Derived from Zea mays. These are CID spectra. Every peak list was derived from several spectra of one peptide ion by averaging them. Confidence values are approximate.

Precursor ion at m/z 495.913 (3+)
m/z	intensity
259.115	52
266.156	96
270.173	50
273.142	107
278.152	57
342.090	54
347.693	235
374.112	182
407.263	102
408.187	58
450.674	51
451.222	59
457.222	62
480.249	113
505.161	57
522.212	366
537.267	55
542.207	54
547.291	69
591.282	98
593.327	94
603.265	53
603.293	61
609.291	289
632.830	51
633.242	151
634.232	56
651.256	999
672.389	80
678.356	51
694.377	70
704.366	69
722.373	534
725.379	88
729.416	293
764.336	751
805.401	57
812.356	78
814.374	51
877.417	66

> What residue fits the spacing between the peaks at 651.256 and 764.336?
Difference 113.080, in line with leucine or isoleucine (L/I) (residue mass 113.084).

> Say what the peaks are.
m/z 266.156: b2
m/z 278.152: y2
m/z 374.112: EDE internal
m/z 457.222: VDEL internal
m/z 480.249: b4
m/z 522.212: y4
m/z 591.282: b5-18
m/z 609.291: b5
m/z 633.242: y5-18
m/z 634.232: y5-17
m/z 651.256: y5
m/z 694.377: a6
m/z 704.366: b6-18
m/z 722.373: b6
m/z 764.336: y6
m/z 877.417: y7

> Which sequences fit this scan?
HKVDELIEDEMK
Match probability: 0.99

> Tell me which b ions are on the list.
b2, b4, b5 and b6.

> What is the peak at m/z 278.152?
The signal at m/z 278.152 is annotated y2: the last 2 residues (MK), charge 1+.

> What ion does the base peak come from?
The ion y5 accounts for m/z 651.256: the last 5 residues (EDEMK), charge 1+.

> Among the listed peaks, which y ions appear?
y2, y4, y5, y6 and y7.